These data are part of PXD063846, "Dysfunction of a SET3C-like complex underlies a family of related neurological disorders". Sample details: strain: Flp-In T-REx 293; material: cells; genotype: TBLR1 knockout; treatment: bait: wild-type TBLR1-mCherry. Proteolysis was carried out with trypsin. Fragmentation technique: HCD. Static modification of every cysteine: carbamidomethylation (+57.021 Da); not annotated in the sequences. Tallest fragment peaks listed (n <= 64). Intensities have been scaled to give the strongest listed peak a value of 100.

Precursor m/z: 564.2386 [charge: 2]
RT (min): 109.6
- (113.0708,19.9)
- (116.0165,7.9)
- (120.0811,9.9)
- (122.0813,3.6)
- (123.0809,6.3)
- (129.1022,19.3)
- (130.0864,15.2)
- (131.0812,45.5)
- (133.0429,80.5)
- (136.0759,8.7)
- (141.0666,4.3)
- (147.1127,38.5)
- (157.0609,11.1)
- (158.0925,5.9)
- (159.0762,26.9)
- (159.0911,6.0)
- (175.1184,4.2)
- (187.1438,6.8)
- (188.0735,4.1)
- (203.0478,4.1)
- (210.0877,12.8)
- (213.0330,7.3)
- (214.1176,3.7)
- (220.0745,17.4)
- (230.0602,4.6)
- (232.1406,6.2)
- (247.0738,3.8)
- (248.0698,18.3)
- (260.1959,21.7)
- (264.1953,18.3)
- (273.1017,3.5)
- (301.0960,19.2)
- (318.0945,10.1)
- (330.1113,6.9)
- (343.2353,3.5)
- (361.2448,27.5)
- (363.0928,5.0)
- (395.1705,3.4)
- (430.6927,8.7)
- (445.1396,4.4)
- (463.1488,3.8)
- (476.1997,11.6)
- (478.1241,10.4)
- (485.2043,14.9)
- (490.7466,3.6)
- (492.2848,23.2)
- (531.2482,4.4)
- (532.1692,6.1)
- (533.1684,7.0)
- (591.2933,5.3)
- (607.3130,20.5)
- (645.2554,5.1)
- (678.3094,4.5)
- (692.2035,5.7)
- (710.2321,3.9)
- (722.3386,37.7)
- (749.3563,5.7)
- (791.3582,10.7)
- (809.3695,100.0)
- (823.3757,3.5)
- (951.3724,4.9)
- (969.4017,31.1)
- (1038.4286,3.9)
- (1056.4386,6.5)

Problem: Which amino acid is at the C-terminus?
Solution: K, lysine.

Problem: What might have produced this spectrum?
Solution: ASCSDDMTLK (high)

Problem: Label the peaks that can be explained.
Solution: y1-H2O at 129.1022; y1-NH3 at 130.0864; a2 at 131.0812; imm(C(cam)) at 133.0429; b2-H2O at 141.0666; y1 at 147.1127; b2 at 159.0762; int SC-CO at 220.0745; int SC-H2O at 230.0602; int DM at 247.0738; int SC at 248.0698; y2 at 260.1959; b3-H2O at 301.0960; int SDD at 318.0945; y3-H2O at 343.2353; y3 at 361.2448; int DDMT at 463.1488; y8-H2O^2 at 476.1997; int CSDD at 478.1241; y8^2 at 485.2043; y4 at 492.2848; y5 at 607.3130; y6 at 722.3386; y7-H2O at 791.3582; y7 at 809.3695; y8 at 969.4017; y9-H2O at 1038.4286; y9 at 1056.4386

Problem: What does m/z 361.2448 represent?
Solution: At m/z 361.2448 the ion is y3, which denotes the last 3 residues (TLK), charge 1+.

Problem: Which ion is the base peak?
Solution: m/z 809.3695 is y7: the last 7 residues (SDDMTLK), charge 1+.

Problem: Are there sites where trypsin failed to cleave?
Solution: Count: 0.

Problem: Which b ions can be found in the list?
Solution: b2.